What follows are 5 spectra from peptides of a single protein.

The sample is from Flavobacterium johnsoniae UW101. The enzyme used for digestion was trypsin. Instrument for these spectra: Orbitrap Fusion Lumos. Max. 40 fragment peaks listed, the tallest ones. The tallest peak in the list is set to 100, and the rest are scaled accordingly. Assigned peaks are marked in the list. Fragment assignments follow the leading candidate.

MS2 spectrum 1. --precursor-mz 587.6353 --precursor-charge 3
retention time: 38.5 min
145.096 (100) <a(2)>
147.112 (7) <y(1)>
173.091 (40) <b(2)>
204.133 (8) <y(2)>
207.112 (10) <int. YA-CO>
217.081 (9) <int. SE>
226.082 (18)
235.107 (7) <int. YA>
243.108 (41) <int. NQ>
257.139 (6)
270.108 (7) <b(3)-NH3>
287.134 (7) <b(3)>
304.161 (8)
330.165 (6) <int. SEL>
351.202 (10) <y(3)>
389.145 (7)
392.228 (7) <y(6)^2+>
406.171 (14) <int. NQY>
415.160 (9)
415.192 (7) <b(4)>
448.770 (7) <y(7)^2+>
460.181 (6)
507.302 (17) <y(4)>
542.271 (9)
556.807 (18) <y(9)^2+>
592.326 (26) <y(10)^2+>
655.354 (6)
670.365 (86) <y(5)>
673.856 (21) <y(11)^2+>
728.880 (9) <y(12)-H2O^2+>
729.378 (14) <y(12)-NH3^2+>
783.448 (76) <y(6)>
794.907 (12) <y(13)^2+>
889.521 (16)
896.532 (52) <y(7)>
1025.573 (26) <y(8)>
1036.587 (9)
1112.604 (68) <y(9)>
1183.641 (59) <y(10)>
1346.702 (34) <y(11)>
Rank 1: TANQYASELIYRFGK (confidence 0.99)

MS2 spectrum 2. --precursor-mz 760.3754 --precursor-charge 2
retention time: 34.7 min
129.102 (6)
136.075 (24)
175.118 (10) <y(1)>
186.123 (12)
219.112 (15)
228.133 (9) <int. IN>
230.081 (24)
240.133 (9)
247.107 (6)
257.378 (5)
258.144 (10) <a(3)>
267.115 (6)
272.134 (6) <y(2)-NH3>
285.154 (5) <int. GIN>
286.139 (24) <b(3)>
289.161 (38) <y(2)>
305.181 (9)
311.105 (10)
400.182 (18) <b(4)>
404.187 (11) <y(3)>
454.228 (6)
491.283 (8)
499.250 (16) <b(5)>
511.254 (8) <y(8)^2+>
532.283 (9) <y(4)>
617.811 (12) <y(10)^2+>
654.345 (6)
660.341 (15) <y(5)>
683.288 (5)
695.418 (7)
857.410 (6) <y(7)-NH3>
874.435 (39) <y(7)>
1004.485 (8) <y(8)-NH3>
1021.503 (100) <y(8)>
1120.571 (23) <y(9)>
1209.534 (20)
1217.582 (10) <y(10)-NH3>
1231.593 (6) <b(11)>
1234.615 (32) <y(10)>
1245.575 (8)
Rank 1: DGINVFDVQKDNR (confidence 0.99)

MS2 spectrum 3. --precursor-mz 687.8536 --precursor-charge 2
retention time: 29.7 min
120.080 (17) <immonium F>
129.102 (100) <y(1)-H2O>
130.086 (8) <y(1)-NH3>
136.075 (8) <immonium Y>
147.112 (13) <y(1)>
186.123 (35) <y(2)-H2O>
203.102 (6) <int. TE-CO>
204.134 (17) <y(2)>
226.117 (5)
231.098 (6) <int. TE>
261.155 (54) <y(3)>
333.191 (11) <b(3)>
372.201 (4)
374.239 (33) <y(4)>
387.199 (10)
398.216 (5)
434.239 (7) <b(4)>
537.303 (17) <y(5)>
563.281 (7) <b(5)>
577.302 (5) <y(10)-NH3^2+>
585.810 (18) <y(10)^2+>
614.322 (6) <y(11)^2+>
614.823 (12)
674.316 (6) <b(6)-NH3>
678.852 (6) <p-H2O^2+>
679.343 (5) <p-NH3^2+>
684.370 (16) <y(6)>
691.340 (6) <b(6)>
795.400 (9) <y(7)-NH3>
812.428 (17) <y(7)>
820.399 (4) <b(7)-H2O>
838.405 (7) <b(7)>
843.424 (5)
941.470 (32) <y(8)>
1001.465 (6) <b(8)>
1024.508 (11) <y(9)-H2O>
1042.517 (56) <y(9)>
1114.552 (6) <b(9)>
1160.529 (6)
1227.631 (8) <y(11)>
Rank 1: FGKTEQFYLGGK (confidence 0.99)

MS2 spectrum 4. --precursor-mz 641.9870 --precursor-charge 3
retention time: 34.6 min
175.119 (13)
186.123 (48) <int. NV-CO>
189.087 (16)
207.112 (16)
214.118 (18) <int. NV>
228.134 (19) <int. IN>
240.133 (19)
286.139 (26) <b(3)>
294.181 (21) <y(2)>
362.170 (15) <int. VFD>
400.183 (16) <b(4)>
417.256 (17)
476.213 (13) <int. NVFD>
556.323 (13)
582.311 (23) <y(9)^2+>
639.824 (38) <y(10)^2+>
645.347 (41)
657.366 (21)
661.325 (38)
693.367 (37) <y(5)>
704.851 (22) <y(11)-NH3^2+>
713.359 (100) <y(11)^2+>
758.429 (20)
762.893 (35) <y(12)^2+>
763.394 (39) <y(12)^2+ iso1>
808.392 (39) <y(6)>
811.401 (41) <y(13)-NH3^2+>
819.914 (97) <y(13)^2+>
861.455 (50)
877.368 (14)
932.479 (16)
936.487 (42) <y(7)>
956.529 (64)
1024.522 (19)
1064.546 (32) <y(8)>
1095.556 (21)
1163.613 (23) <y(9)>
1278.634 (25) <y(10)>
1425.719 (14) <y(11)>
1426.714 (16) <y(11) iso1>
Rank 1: DGINVFDVQKDNREFK (confidence 0.99)

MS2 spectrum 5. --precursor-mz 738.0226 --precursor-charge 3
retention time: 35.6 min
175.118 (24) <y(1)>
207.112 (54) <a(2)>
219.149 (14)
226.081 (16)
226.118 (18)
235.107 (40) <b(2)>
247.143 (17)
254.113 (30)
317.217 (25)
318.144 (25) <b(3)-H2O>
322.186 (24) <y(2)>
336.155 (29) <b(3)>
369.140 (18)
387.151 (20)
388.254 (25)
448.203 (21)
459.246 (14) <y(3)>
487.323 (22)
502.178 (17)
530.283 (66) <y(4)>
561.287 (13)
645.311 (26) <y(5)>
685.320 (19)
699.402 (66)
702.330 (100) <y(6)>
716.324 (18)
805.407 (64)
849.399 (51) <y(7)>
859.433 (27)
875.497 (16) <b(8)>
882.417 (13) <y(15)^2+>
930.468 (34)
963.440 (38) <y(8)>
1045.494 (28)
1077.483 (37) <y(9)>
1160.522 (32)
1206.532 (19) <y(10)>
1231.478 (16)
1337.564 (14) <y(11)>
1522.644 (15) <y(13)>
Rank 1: YATIKIGQMENNFGDAHFR (confidence 0.99)

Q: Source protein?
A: Porin (Fjoh_1779, A5FJ03).

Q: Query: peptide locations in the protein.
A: DGINVFDVQKDNR (35-47), DGINVFDVQKDNREFK (35-50), YATIKIGQMENNFGDAHFR (163-181), TANQYASELIYRFGK (382-396), FGKTEQFYLGGK (394-405).

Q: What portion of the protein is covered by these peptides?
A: In residues: 59 of 483, or 12%.